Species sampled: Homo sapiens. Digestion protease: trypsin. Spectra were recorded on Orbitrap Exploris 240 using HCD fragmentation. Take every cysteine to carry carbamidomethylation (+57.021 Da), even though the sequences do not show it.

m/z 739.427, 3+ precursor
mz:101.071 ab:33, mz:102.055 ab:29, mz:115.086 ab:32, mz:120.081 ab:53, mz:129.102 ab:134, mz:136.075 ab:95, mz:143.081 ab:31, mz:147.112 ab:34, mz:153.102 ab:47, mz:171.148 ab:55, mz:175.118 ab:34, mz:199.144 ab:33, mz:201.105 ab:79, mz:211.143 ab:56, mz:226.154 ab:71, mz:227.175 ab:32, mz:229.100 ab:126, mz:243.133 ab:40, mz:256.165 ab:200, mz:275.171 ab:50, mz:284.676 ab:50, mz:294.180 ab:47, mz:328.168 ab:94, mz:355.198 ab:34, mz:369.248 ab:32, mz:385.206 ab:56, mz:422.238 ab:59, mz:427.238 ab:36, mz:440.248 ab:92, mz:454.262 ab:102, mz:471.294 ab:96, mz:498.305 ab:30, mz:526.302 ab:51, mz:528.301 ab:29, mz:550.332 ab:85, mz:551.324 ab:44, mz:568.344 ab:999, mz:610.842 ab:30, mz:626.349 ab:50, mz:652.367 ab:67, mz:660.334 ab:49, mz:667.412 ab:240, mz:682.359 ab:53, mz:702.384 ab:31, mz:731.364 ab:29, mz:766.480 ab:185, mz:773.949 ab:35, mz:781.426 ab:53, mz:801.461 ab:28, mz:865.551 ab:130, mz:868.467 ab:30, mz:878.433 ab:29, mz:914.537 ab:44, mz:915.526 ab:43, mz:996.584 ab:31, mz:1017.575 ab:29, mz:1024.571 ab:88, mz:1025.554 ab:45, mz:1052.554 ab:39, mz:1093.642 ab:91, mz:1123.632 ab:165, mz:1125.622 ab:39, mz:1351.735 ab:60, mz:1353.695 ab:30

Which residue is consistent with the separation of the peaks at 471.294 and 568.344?
Observed difference: 97.050. Matching residue: proline (P). Residue mass: 97.053.

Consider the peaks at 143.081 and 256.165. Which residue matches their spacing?
The peaks are 113.084 apart, matching leucine or isoleucine (L/I) with residue mass 113.084.

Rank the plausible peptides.
* AAILETAPKEVPMVVVPPVGAK | 0.99

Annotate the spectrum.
{"568.344": "y6", "667.412": "y7", "256.165": "b3", "766.480": "y8", "1123.632": "b11", "129.102": "y1-H2O", "865.551": "y9", "229.100": "internal-PM", "454.262": "y5-NH3", "471.294": "y5", "328.168": "internal-VPM", "1093.642": "y11", "1024.571": "b10", "201.105": "internal-PM-CO", "226.154": "internal-PK", "652.367": "b7-H2O", "1351.735": "b13", "422.238": "internal-PPVGA", "171.148": "internal-VV-CO", "682.359": "internal-PKEVPM", "526.302": "internal-PMVVV", "275.171": "y3", "284.676": "y6^2+", "294.180": "internal-VPP", "551.324": "y6-NH3", "243.133": "internal-LE", "427.238": "internal-VPMV", "773.949": "y15^2+", "147.112": "y1", "355.198": "internal-PKE", "199.144": "internal-VV", "369.248": "b4", "115.086": "a2", "227.175": "internal-IL", "996.584": "y10", "143.081": "b2", "610.842": "b12^2+", "102.055": "imm(E)"}